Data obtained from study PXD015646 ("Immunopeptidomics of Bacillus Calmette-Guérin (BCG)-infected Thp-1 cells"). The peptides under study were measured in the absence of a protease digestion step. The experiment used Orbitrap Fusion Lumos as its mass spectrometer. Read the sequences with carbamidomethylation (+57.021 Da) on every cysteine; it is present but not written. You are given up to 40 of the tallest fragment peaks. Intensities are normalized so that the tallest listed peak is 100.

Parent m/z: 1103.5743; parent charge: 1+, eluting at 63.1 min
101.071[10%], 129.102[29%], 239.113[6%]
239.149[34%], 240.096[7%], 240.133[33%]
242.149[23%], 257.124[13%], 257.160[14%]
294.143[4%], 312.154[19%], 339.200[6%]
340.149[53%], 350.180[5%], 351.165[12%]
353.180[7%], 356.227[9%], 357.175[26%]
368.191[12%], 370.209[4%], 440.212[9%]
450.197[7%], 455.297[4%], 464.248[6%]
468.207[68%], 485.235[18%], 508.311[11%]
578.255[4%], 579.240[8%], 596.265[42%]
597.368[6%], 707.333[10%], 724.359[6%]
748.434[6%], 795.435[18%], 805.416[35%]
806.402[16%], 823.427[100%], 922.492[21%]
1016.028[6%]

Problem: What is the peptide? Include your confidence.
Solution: (-17.03)-QDLQQKVVY 0.99

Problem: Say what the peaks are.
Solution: y4 at 508.31; b3 at 340.15; b4 at 468.21; b5 at 596.27; b6 at 724.36; b7 at 823.43; b8 at 922.49; b4-H2O at 450.20; b5-H2O at 578.26; b5-NH3 at 579.24; b6-NH3 at 707.33; b7-H2O at 805.42; b7-NH3 at 806.40; a3 at 312.15; a4 at 440.21; a7 at 795.44; internal LQ at 242.15; internal QQ at 257.12; internal QK at 257.16; internal QKV at 356.23; internal DLQ at 357.18; internal LQQ at 370.21; internal QKVV at 455.30; internal DLQQ at 485.24; immonium Q at 101.07

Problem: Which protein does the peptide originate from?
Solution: Macrosialin (CD68, P34810, Homo sapiens), residues 229 to 237.

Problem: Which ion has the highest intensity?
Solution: The peak at m/z 823.427 comes from b7, that is, the first 7 residues (QDLQQKV), charge 1+.